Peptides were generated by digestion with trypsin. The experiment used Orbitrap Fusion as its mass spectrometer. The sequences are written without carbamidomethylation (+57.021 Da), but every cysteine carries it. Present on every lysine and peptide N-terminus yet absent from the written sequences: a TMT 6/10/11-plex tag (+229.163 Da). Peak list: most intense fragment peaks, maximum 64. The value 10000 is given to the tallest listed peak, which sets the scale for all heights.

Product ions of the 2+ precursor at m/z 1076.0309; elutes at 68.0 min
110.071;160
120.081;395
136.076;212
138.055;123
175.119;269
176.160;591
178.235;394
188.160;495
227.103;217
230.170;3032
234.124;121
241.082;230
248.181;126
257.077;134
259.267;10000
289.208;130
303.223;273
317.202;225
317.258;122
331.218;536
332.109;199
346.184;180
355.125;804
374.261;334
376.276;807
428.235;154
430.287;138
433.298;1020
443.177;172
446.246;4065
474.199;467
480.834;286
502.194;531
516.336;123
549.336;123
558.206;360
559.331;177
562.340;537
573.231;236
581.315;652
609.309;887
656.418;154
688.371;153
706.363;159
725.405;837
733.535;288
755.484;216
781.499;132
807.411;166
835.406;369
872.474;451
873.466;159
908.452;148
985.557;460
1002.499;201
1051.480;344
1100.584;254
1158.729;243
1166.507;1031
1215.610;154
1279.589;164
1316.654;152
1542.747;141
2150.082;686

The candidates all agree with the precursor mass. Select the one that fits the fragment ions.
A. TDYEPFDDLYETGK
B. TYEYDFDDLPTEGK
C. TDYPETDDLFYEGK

Best fit: C
Count of matched b and y ions: 8 for A, 4 for B and 18 for C.

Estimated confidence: 0.99
Interpreted peaks:
y1: 376.276
y2: 433.298
y3: 562.340
y4: 725.405
y5: 872.474
y6: 985.557
y7: 1100.584
y8: 1215.610
y9: 1316.654
y11: 1542.747
b1: 331.218
b2: 446.246
b3: 609.309
b4: 706.363
b5: 835.406
b7: 1051.480
b8: 1166.507
b9: 1279.589
b2-H2O: 428.235
a1: 303.223
a3: 581.315
a5: 807.411
internal TDD: 332.109
internal PETD: 443.177
internal PETDD: 558.206
immonium F: 120.081
immonium Y: 136.076
cleaved tag: 230.170
Another precursor seems to contribute: SLEEGQEVSFEIVEGNR, charge 2, m/z 1076.04; its peaks: y1 175.119, y3 346.184, b2 430.287, b3 559.331, b4 688.371, b7 1002.499